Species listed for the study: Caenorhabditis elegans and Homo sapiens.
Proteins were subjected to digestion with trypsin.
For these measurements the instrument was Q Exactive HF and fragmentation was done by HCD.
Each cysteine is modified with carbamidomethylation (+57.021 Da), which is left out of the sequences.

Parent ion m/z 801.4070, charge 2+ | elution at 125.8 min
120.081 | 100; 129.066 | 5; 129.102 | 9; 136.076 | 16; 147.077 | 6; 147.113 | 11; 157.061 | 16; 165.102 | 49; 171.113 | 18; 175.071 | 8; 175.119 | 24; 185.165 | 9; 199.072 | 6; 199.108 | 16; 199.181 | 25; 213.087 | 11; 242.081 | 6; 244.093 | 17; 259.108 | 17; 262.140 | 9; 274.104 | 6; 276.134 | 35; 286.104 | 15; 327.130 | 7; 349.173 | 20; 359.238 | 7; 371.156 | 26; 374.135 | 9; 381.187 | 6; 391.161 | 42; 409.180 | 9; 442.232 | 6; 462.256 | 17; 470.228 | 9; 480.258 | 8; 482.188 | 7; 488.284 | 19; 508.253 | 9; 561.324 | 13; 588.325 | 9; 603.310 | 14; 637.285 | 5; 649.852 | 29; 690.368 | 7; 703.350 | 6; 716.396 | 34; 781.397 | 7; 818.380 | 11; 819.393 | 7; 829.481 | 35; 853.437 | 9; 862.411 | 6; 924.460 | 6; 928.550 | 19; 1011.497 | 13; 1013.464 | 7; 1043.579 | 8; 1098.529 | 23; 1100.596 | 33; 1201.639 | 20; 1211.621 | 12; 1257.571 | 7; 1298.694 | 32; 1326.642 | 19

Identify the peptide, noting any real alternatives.
SSEPTGDVILDEALR (confident, 99%)

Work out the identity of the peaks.
147.08 [a2], 157.06 [b2-H2O], 175.07 [b2], 175.12 [y1], 274.10 [internal TGD], 286.10 [b3-H2O], 359.24 [y3], 371.16 [internal PTGD], 470.23 [internal PTGDV], 488.28 [y4], 603.31 [y5], 649.85 [y12 2+], 716.40 [y6], 829.48 [y7], 928.55 [y8], 1043.58 [y9], 1100.60 [y10], 1201.64 [y11], 1298.69 [y12]
Another precursor seems to contribute: FQDLSSAYEVLSDK (2+, m/z 801.39): 147.11 [y1], 262.14 [y2], 276.13 [b2], 349.17 [y3], 391.16 [b3], 462.26 [y4], 561.32 [y5], 690.37 [y6], 853.44 [y7], 1011.50 [y9], 1098.53 [y10], 1211.62 [y11], 1326.64 [y12]